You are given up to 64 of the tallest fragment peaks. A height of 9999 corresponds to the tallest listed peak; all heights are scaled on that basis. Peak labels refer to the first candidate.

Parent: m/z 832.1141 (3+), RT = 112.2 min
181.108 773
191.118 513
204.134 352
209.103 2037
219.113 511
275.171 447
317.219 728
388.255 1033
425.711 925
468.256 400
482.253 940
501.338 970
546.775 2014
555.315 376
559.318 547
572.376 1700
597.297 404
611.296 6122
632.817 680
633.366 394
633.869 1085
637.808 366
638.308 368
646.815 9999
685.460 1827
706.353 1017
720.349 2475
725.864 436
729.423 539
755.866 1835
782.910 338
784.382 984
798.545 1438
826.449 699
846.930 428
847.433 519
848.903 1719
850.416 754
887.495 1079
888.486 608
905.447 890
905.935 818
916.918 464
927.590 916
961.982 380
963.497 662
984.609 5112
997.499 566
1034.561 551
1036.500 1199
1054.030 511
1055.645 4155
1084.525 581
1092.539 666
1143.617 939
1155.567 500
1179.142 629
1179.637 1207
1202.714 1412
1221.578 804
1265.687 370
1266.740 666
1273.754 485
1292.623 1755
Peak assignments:
b11++	646.815
b10++	611.296
y10	984.609
y11	1055.645
b12++	720.349
b2	209.103
b9++	546.775
b13++	755.866
y7	685.460
b11	1292.623
b15++	848.903
y6	572.376
y8	798.545
y12	1202.714
y22++ isotope	1179.637
y4	388.255
b14++	784.382
y5	501.338
b8++	482.253
y21++	1143.617
b7++	425.711
y9	927.590
b16++	905.447
b10	1221.578
a2	181.108
b7	850.416
y3	317.219
b9	1092.539
b8	963.497
y22++	1179.142
b18++	997.499
int(AF-CO)	191.118
int(AF)	219.113
y13	1273.754
b17++	961.982
b11-NH3++	638.308
b11-H2O++	637.808
Likeliest peptide: HAINREEIEEAFAGEIIALAGLK
Confidence: confident
Modified residues: none | Formula: C111H180N30O35 | Calculated monoisotopic mass: 2493.3227 Da | Explained intensity: 79% | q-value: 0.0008 | From protein: Elongation factor G (fusA, A1B023) | Location: 375-397 | Species: Paracoccus denitrificans

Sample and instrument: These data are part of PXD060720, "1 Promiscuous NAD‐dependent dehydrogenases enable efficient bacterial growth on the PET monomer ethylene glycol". Material from Paracoccus denitrificans SD1 was analysed. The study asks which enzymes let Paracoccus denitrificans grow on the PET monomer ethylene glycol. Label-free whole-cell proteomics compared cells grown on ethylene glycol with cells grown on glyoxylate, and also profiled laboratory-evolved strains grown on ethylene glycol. Sample details: material: cells. Digested with trypsin. MS instrument: Orbitrap Exploris 480 | fragmentation: HCD.